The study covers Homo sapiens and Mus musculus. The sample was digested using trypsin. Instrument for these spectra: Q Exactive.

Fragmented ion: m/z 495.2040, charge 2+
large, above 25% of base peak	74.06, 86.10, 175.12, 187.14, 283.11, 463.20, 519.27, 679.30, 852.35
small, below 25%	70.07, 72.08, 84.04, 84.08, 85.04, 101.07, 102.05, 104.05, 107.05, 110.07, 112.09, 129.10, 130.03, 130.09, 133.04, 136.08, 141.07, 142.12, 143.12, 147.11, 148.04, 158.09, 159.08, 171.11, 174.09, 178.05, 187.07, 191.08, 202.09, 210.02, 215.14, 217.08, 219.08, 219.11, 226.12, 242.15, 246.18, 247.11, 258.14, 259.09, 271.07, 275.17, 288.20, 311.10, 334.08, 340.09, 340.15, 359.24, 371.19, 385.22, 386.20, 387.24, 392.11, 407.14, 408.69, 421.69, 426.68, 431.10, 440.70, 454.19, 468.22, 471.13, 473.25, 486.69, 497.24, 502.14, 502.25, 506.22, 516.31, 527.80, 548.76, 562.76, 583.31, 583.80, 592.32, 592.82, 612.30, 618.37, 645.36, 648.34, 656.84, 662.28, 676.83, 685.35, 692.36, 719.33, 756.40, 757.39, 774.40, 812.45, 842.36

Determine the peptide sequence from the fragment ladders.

Precursor record: m/z 495.2040 | charge 2+ | neutral mass 988.393 Da.

Beginning at water plus a proton (19.018), read the y ions from the C-terminus:
y1 175.12: +156.10 = R
y2 288.20: +113.08 = L/I
y3 359.24: +71.04 = A
y4 519.27: +160.03 = C(+57.02)
y5 679.30: +160.03 = C(+57.02)
y6 842.36: +163.06 = Y
Remainder from the last y ion to MH+: 147.04 = M(+15.99)

From a start of one proton (1.007), the b ions read from the N-terminal end:
b2 311.10: +310.09 = possibly M(+15.99) + Y
b3 471.13: +160.03 = C(+57.02)

Assigned peptide M(ox)YC(cam)C(cam)ALR, theoretical mass 988.393 Da. The steps do not tell L from I, so the letters chosen there are not shown by the ladders.

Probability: 0.99
Explained peaks: immonium L/I 86.10; immonium M 104.05; immonium R-NH3 112.09; immonium C(cam) 133.04; immonium Y 136.08; y1-NH3 158.09; y1 175.12; b2-CH4SO 247.11; a2 283.11; y2 288.20; b2 311.10; y5++ 340.15; y3 359.24; int(C(cam)C(cam)A) 392.11; b3-CH4SO 407.14; y6++ 421.69; prec-CH4SO++ 463.20; b3 471.13; prec-NH3++ 486.69; y4-NH3 502.25; y4 519.27; y5-NH3 662.28; y5 679.30; y6 842.36